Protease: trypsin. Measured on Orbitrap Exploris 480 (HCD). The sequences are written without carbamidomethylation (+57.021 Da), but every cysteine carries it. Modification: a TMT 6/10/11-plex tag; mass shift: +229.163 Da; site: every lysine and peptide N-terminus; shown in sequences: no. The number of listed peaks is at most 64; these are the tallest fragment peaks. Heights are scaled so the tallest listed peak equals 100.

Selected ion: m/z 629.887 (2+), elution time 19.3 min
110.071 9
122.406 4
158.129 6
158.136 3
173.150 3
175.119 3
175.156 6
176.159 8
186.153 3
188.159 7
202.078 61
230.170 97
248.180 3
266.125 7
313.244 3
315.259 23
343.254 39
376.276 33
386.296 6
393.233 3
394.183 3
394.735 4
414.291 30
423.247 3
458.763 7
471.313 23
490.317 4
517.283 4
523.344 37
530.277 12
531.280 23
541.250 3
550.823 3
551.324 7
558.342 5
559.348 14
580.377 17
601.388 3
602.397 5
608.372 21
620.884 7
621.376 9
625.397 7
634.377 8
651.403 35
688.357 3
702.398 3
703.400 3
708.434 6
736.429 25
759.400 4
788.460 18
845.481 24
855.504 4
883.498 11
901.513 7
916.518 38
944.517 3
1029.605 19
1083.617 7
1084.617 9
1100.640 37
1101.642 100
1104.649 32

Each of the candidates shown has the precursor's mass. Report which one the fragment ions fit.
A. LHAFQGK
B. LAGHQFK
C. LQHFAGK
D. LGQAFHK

Best fit: B
The b and y ions that match come to 6 for A, 15 for B, 10 for C and 5 for D.

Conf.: high
Fragment matches: immonium H = 110.07; tag ion = 230.17; internal-HQ = 266.13; a1 = 315.26; b1 = 343.25; y1 = 376.28; a2 = 386.30; internal-AGHQ = 394.18; y4^2+ = 394.74; b2 = 414.29; y5^2+ = 423.25; y6^2+ = 458.76; b3 = 471.31; y2 = 523.34; a4 = 580.38; b4 = 608.37; prec-H2O^2+ = 620.88; prec-NH3^2+ = 621.38; y3-NH3 = 634.38; y3 = 651.40; a5 = 708.43; b5 = 736.43; y4 = 788.46; y5 = 845.48; a6 = 855.50; b6 = 883.50; y6 = 916.52